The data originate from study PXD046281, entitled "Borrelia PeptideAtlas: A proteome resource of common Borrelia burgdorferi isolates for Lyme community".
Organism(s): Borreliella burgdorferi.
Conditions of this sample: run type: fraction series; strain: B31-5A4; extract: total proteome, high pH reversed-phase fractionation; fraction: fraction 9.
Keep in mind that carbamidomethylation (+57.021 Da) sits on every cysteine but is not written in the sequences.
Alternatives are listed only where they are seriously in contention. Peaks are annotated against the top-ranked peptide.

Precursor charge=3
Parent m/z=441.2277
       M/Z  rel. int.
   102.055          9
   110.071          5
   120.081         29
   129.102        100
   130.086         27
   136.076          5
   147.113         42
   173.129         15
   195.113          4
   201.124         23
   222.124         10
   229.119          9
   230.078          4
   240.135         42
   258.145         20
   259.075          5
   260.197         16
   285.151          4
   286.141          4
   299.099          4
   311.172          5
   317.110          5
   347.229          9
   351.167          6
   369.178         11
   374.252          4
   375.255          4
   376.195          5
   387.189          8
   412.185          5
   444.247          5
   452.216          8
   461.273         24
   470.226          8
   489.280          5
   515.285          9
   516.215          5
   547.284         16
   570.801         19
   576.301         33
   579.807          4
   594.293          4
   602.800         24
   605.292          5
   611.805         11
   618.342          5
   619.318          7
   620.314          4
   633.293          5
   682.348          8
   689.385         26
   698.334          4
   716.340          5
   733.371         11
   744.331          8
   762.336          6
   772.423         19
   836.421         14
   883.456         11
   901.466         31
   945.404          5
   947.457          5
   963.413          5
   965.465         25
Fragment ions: 102.06 is Imm-E, 129.10 is y1-H2O, 130.09 is y1-NH3, 147.11 is y1, 201.12 is a2, 229.12 is b2, 260.20 is y2, 299.10 is int. DNS-H2O, 317.11 is int. DNS, 347.23 is y3, 369.18 is int. EKE-H2O, 387.19 is int. EKE, 444.25 is y4-NH3, 461.27 is y4, 515.29 is y9-CH4SO++, 547.28 is y9++, 576.30 is y5, 579.81 is y10-CH4SO++, 602.80 is y10-H2O++, 605.29 is a5, 611.81 is y10++, 633.29 is b5, 689.39 is y6, 772.42 is y7-CH4SO, 836.42 is y7, 901.47 is y8-CH4SO, 947.46 is y8-H2O, 965.47 is y8
Possible sequences:
- VEKEM(ox)LDNSLK, probability 0.99
Modified residues: oxidation on M5
Chemical formula: C55H96N14O21S
Calculated mass: 1320.6595 Da
Bond coverage: 10 of 10
Observed mass: 1320.661 Da
Stretches of unproven order: none